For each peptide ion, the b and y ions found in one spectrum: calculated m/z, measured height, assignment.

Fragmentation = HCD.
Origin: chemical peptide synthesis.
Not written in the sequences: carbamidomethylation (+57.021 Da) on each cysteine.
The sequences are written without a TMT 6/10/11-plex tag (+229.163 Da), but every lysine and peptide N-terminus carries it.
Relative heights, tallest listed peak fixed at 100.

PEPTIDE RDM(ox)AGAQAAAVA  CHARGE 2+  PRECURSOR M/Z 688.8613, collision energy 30
189.123, 7 = y2
260.160, 1 = y3
488.248, 7 = b7^2
501.298, 3 = b2
523.766, 17 = b8^2
559.285, 50 = b9^2
594.803, 100 = b10^2
644.337, 38 = b11^2
975.488, 1 = b7
1046.525, 1 = b8
1117.562, 2 = b9
1188.599, 4 = b10

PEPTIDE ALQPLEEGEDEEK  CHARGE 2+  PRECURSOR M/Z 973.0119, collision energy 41
301.207, 100 = b1
376.276, 38 = y1
414.291, 94 = b2
505.318, 21 = y2
542.350, 90 = b3
634.361, 34 = y3
639.403, 4 = b4
749.388, 15 = y4
752.487, 8 = b5
878.430, 4 = y5
881.529, 10 = b6
935.452, 19 = y6
1010.572, 5 = b7
1064.495, 12 = y7
1193.537, 8 = y8
1196.636, 2 = b9
1306.621, 3 = y9
1311.663, 2 = b10
1403.674, 24 = y10
1440.706, 1 = b11

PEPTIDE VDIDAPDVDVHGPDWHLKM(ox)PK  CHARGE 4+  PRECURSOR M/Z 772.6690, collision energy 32
329.239, 16 = b1
376.276, 34 = y1
444.266, 21 = b2
473.328, 39 = y2
561.653, 13 = y10^3
607.340, 55 = y11^3
620.364, 13 = y3
640.362, 39 = y12^3
672.377, 61 = b4
703.362, 37 = b11^2
707.426, 34 = y7^2
711.727, 16 = y14^3
731.872, 29 = b12^2
743.414, 100 = b5
780.399, 21 = b13^2
813.466, 21 = y9^2
837.912, 16 = b14^2
841.976, 58 = y10^2
910.506, 16 = y11^2
955.493, 50 = b7
1169.589, 47 = b9
1268.657, 21 = b10

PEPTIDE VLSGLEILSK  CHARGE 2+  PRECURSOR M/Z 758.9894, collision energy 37
329.239, 100 = b1
376.276, 37 = y1
442.323, 55 = b2
463.308, 60 = y2
529.355, 32 = b3
576.392, 50 = y3
586.376, 30 = b4
689.476, 38 = y4
699.460, 30 = b5
818.518, 31 = y5
828.503, 74 = b6
931.603, 12 = y6
941.587, 48 = b7
988.624, 31 = y7
1054.671, 28 = b8
1075.656, 54 = y8
1141.703, 12 = b9
1188.740, 58 = y9